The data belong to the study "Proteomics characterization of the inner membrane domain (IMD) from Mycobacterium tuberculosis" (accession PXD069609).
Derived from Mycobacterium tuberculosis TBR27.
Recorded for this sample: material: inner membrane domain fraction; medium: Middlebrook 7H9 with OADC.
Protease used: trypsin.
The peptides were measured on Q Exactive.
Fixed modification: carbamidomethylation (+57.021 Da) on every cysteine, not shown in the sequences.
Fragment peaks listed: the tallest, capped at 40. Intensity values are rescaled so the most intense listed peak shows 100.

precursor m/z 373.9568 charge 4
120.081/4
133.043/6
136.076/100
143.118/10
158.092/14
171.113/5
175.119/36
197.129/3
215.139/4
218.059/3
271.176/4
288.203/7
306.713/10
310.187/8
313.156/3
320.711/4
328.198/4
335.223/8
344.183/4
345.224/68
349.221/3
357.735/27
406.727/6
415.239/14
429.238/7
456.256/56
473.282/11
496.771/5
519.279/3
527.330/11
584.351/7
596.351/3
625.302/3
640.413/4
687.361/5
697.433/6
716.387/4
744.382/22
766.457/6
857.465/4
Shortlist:
1. RKIEIGCYQGLR (99%)
Precursor error: +0.1 ppm
Matched intensity: 71%
Bond coverage: 8 of 11
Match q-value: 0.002
Protein's organism: Mycobacterium tuberculosis
Measured neutral mass: 1491.798 Da
Identified fragments:
120.081/4 unknown
133.043/6 imm C(cam)
136.076/100 imm Y
143.118/10 internal-IG-CO
158.092/14 y1-NH3
171.113/5 internal-IG
175.119/36 y1
197.129/3 unknown
215.139/4 unknown
218.059/3 internal-GC
271.176/4 y2-NH3
288.203/7 y2
306.713/10 unknown
310.187/8 unknown
313.156/3 unknown
320.711/4 b5(2+)
328.198/4 y3-NH3
335.223/8 unknown
344.183/4 unknown
345.224/68 y3
349.221/3 b6(2+)
357.735/27 unknown
406.727/6 unknown
415.239/14 unknown
429.238/7 b7(2+)
456.256/56 y4-NH3
473.282/11 y4
496.771/5 unknown
519.279/3 unknown
527.330/11 b4
584.351/7 unknown
596.351/3 unknown
625.302/3 unknown
640.413/4 b5
687.361/5 unknown
697.433/6 b6
716.387/4 unknown
744.382/22 unknown
766.457/6 unknown
857.465/4 b7